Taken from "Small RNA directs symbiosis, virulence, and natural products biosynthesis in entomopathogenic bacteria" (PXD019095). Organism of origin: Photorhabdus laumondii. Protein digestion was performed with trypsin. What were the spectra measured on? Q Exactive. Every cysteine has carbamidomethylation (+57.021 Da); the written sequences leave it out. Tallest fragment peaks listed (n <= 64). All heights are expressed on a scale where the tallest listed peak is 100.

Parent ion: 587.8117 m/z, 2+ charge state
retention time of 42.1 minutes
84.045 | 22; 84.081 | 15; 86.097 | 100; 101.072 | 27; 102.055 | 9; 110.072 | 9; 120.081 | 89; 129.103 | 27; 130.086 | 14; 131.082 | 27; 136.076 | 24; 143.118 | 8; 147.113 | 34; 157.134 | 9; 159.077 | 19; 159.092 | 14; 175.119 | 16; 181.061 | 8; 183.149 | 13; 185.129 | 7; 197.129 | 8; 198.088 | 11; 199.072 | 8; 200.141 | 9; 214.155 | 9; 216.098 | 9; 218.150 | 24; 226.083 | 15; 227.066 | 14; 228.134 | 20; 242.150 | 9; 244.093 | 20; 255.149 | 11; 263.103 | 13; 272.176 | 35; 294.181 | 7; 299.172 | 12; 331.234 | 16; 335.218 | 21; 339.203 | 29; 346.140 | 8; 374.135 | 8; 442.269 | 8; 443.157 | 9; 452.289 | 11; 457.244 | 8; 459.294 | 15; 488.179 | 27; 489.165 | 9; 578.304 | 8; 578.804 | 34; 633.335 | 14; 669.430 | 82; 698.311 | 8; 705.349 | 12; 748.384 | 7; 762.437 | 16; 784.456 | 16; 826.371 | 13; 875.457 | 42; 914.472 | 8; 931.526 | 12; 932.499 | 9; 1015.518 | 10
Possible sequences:
- QDFDPIQIAK, 99%
Elemental formula: C53H83N13O17; Share of listed intensity explained: 65%; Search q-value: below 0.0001
Annotated peaks: 147.113 is y1 | 218.150 is y2 | 331.234 is y3 | 459.294 is y4 | 669.430 is y6 | 335.218 is y6++ | 784.456 is y7 | 931.526 is y8 | 244.093 is b2 | 129.103 is y1-H2O | 130.086 is y1-NH3 | 200.141 is y2-H2O | 442.269 is y4-NH3 | 226.083 is b2-H2O | 227.066 is b2-NH3 | 374.135 is b3-NH3 | 488.179 is b4-H2O | 489.165 is b4-NH3 | 698.311 is b6-H2O | 826.371 is b7-H2O | 101.072 is a1 | 216.098 is a2 | 578.804 is precursor-H2O++ | 157.134 is internal-IA-CO | 185.129 is internal-IA | 214.155 is internal-IQ-CO | 242.150 is internal-IQ | 263.103 is internal-DF | 339.203 is internal-PIQ | 452.289 is internal-PIQI | 84.045 is immonium Q-NH3 | 84.081 is immonium K-NH3 | 86.097 is immonium L/I | 120.081 is immonium F